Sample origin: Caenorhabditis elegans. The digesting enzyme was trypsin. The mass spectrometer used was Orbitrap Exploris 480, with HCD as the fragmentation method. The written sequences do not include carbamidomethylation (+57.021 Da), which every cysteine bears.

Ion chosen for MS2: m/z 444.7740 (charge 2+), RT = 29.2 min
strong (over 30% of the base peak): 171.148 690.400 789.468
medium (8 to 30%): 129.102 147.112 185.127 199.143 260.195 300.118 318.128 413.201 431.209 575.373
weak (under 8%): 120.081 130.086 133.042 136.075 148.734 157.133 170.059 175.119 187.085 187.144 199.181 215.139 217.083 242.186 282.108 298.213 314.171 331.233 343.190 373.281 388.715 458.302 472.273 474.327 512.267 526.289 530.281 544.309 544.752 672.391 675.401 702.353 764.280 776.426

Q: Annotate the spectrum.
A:
- 147.112: y1 +K
- 260.195: y2 +L
- 373.281: y3 +L
- 474.327: y4 +T
- 575.373: y5 +T
- 690.400: y6 +D
- 789.468: y7 +V
- 199.143: b2 +VV
- 314.171: b3 +D
- 129.102: y1-H2O
- 130.086: y1-NH3
- 242.186: y2-H2O
- 672.391: y6-H2O
- 171.148: a2
- 187.144: TL-CO internal
- 215.139: TL internal
- 217.083: DT internal
- 300.118: DTT-H2O internal
- 318.128: DTT internal
- 431.209: DTTL internal

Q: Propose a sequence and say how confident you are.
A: VVDTTLLK
P(correct): 0.99

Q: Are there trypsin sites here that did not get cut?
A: No site was missed.